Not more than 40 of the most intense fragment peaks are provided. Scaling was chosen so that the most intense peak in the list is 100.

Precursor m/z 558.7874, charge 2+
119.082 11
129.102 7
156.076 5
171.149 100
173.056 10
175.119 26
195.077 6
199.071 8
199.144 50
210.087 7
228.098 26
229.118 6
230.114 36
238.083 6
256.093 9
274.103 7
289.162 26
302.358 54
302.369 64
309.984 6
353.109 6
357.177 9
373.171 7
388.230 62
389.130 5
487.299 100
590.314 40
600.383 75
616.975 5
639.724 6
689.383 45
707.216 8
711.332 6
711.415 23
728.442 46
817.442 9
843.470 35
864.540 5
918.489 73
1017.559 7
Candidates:
1. DGTDQLVVNR, probability 0.99
PTMs: none | Calculated mass: 1115.5571 Da | Precursor mass error: +2.8 ppm | Explained intensity: 56% | Backbone bonds with an ion: 8 of 9 | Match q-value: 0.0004 | Precursor neutral mass: 1115.560 Da | Residues the ladder does not order: D1-G2
Interpreted peaks: 171.149 internal-VV-CO; 173.056 b2; 175.119 y1; 199.144 internal-VV; 256.093 b3-H2O; 274.103 b3; 289.162 y2; 357.177 internal-DQL; 388.230 y3; 389.130 b4; 487.299 y4; 600.383 y5; 711.332 b7-H2O; 711.415 y6-NH3; 728.442 y6; 843.470 y7

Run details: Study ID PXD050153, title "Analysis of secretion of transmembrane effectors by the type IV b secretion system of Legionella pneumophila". In terms of species, the sample is from Legionella pneumophila. Peptides were generated by digestion with trypsin. Setup: Q Exactive, HCD.